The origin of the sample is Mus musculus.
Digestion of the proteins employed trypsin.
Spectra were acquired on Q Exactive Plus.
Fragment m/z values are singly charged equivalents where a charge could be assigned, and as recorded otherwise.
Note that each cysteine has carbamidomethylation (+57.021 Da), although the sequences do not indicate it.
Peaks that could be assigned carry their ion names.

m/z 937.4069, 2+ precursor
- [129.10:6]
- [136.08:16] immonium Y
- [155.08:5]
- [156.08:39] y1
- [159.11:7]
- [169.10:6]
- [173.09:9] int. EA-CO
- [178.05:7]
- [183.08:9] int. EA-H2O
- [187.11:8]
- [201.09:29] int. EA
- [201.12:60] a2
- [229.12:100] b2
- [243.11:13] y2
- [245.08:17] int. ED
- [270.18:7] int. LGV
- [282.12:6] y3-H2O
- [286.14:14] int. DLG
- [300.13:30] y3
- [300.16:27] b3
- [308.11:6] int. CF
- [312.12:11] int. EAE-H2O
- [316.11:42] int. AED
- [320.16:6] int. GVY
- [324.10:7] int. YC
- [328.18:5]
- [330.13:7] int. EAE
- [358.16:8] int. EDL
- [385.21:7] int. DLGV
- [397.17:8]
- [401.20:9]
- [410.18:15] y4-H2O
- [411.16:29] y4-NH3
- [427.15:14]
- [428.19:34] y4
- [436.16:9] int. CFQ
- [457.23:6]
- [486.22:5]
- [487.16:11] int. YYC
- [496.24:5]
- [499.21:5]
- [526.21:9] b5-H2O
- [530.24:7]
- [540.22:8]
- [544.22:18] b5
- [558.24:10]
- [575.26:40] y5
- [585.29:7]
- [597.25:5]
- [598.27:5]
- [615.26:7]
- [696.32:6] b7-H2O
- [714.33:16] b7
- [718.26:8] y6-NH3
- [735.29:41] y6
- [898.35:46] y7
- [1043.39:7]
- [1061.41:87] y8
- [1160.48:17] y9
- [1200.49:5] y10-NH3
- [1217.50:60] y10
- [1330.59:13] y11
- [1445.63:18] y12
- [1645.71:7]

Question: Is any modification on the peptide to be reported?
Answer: No, none to report.

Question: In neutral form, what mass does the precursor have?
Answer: 1872.799 Da, where the mass equals 2 times (m/z − 1.00728).

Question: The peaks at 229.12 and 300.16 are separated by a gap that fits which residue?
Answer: The residue matching the gap of 71.04 is alanine (A), residue mass 71.04.

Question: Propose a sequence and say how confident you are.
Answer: VEAEDLGVYYCFQGSH - 99%

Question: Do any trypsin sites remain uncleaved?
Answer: The peptide contains none.

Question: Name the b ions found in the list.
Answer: b2, b3, b5 and b7.

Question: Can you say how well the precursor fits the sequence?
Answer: Using the theoretical m/z of 937.4067, one obtains an error of +0.2 ppm.

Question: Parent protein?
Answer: IgE L chain kappa (A0A0D5ZY64), residues 102 to 117 (shared; other genes: 11).